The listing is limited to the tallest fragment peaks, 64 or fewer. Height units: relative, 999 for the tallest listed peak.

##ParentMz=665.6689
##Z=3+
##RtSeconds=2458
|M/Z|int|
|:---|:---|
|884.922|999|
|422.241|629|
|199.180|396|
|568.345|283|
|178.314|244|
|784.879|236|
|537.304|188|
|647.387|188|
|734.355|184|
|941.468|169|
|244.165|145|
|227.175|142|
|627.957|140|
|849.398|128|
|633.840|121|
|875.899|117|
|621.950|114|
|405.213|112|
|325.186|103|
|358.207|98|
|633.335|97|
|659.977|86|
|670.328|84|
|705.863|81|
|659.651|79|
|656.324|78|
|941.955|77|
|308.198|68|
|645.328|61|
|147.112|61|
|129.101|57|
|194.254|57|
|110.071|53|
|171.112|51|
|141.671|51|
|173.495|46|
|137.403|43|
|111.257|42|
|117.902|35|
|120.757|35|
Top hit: IIAETGAGQHGVATATAC(nem)AK, probability 90%
Modified residues: N-ethylmaleimide on C18 | Calculated monoisotopic mass: 1993.9891 Da | Precursor error: -2.1 ppm | Intensity explained: 46% | Bonds covered: 7 of 19 | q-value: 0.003 | Residues the ladder does not order: G6-A7, G8-A19
Ion assignments: 110.071 imm. H, 129.101 y1-H2O, 147.112 y1, 171.112 VA internal, 199.180 a2, 227.175 b2, 645.328 b14-NH3++, 670.328 y13++, 734.355 y15++, 784.879 y16++, 849.398 y17++, 875.899 y18-H2O++, 884.922 y18++, 941.468 y19++

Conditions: The study covers Yarrowia lipolytica and Rhodotorula toruloides. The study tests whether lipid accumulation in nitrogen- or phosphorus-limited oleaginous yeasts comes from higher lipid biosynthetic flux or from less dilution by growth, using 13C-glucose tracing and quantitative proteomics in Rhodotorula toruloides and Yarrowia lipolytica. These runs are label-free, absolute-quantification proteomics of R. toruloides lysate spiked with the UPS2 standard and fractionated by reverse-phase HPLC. Conditions of this sample: strain: IFO0880; material: cells; method: label-free data-dependent acquisition, Orbitrap Fusion Lumos. Protease: trypsin. The fragmentation method was HCD.